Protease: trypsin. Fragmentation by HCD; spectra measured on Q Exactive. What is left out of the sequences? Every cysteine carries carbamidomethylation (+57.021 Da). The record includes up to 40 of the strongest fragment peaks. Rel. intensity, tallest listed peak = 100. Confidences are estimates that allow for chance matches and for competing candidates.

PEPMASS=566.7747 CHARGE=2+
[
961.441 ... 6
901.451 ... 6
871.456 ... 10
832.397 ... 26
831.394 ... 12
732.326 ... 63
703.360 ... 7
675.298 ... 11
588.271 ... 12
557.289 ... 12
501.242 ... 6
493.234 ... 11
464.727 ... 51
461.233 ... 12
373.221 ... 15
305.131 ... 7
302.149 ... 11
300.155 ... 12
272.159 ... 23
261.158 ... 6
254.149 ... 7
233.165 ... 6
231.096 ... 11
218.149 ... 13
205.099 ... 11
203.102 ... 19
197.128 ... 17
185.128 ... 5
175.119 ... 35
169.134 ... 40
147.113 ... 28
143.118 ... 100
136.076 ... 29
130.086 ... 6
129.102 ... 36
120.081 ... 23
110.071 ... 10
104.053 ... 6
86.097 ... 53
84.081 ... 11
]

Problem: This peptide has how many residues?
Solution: Residues: 12.

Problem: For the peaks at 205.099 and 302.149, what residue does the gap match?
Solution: They sit 97.050 apart, and that matches proline (P) (residue mass 97.053).

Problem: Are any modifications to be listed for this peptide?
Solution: None.

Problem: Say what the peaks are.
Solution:
120.081 → Imm-F
175.119 → y1
205.099 → b2
254.149 → internal-GPV
302.149 → b3
464.727 → y10++
493.234 → y11++
501.242 → y5
588.271 → y6
675.298 → y7
732.326 → y8
831.394 → y9

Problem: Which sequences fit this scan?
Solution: FGPVGSSGGPDR [0.99]

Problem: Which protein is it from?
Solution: U1-type domain-containing protein (PSYICH_LOCUS7393, A0A9P0G8Z1), residues 1570 to 1581; number of other genes with the same peptide: 1.

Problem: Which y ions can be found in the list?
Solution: y1, y5, y6, y7, y8, y9, y10 and y11.